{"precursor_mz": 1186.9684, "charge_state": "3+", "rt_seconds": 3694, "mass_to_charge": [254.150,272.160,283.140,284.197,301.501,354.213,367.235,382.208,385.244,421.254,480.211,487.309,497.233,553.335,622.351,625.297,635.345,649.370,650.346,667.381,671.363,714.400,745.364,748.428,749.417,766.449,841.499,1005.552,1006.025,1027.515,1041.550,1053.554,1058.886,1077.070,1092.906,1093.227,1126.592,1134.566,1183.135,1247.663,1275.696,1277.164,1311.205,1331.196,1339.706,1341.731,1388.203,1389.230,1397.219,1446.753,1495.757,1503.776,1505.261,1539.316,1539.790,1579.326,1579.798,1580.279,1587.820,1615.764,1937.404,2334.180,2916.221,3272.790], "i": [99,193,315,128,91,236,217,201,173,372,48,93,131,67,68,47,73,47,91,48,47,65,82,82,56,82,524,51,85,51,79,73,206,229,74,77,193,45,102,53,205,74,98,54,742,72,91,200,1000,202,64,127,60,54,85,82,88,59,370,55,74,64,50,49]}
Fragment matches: 487.309 [y4], 841.499 [y7], 421.254 [y7++], 635.345 [y11++], 1006.025 [y19++], 1041.550 [y20++], 1077.070 [y21++], 1126.592 [y22++], 1183.135 [y23++], 1275.696 [y25++], 1311.205 [y26++], 1339.706 [y27++], 1397.219 [y28++], 1446.753 [y29++], 1503.776 [y30++], 1539.316 [y31++], 1587.820 [y32++], 284.197 [b3], 385.244 [b4], 553.335 [b6], 667.381 [b7], 766.449 [b8], 1331.196 [y27-NH3++], 1388.203 [y28-H2O++], 1579.326 [y32-NH3++], 367.235 [b4-H2O], 649.370 [b7-H2O], 650.346 [b7-NH3], 748.428 [b8-H2O], 749.417 [b8-NH3], 254.150 [int GLT-H2O], 272.160 [int GLT], 283.140 [int PAN], 382.208 [int PANV], 497.233 [int PANVN[Deamidated]]
Top hit: LGLTPANVN[Deamidated]GAGQIVAAGTAEQLAALAEDKPEGVRR - very likely, 85%; another sequence or form - long shot, 15%
Elemental formula: C152H256N46O52 | Calculated monoisotopic mass: 3557.8802 Da | Precursor mass error: +0.9 ppm | Intensity explained: 74% | Bond coverage: 17 of 35 | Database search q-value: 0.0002 | Neutral mass: 3557.883 Da | Stretches of unproven order: L1-L3, G12-Q13, G18-A25, L26-D29, K30-E32, G33-R36

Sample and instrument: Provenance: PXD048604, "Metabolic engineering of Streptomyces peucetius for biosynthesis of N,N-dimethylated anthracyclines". Sampled organism(s): Streptomyces peucetius subsp. caesius. The industrial Streptomyces peucetius strain G001 was engineered with aclarubicin and rhodomycin pathway genes and a dnrS deletion to produce N,N-dimethylated anthracyclines. Label-free quantitative proteomics of the engineered strain MAG304, grown in E1 medium and harvested after 2, 3 or 4 days, was used to check whether the P450 DoxA is abundant enough. Protein digestion was performed with trypsin. For these measurements the instrument was Q Exactive HF and fragmentation was done by HCD.